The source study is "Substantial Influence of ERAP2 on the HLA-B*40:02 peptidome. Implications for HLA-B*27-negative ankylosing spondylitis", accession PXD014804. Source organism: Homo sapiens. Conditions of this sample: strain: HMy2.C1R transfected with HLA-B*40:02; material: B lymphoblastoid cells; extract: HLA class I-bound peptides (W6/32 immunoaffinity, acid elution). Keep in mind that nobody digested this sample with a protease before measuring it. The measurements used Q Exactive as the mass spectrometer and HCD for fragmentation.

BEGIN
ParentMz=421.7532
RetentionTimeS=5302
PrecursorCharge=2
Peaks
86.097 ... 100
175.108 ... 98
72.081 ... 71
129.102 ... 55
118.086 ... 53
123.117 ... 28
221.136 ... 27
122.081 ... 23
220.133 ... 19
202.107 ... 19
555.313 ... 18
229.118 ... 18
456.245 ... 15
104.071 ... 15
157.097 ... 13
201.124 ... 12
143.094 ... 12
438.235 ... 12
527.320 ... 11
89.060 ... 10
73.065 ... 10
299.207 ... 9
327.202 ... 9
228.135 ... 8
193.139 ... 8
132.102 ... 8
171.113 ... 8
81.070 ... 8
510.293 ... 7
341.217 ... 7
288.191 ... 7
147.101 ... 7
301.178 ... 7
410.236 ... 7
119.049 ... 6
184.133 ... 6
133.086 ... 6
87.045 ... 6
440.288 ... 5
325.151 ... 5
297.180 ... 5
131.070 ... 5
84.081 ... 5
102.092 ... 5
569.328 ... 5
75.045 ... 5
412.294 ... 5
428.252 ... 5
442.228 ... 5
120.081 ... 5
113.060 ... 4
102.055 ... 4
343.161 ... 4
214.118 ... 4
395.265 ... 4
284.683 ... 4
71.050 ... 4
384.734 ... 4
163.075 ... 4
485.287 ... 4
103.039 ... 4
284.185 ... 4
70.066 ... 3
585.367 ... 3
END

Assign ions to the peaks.
immonium V = 72.081, immonium L/I = 86.097, immonium E = 102.055, y1 = 118.086, y2-H2O = 157.097, internal GL = 171.113, y2 = 175.108, a2 = 201.124, internal VGG = 214.118, internal GGL = 228.135, b2 = 229.118, y3 = 288.191, internal VGGL = 327.202, internal GGLL = 341.217, internal EVGG = 343.161, b5 = 442.228, a6 = 527.320, b6 = 555.313

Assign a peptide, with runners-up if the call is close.
1. VEVGGLLGV - 98%

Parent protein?
Protein ILRUN (ILRUN, Q9H6K1), residues 179 to 187.

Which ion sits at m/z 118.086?
It is y1 at m/z 118.086: the last residue (V), charge 1+.

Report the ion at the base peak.
The annotation at m/z 86.097 is immonium L/I, which stands for the immonium ion of leucine or isoleucine.